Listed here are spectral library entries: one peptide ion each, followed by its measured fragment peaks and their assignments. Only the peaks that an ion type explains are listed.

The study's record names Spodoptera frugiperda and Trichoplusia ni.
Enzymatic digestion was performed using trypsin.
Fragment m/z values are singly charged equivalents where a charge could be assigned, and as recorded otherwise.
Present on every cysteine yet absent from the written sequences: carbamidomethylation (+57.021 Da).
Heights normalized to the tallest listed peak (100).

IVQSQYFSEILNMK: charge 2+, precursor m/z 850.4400
120.081	64 (immonium F)
129.102	44 (y1-H2O)
130.086	32 (y1-NH3)
136.076	51 (immonium Y)
147.113	62 (y1)
185.165	100 (a2)
213.160	51 (b2)
278.153	22 (y2)
312.157	13 (internal SEI-H2O)
330.167	9 (internal SEI)
341.218	28 (b3)
344.155	14 (internal QSQ)
375.168	14 (y3-NH3)
379.160	16 (internal SQY)
392.196	41 (y3)
477.235	7 (internal FSEI)
488.254	8 (y4-NH3)
505.280	40 (y4)
618.365	23 (y5)
747.406	9 (y6)
834.446	40 (y7)
981.506	39 (y8)
1144.573	29 (y9)
1272.627	5 (y10)
1359.666	21 (y11)
Certainty: high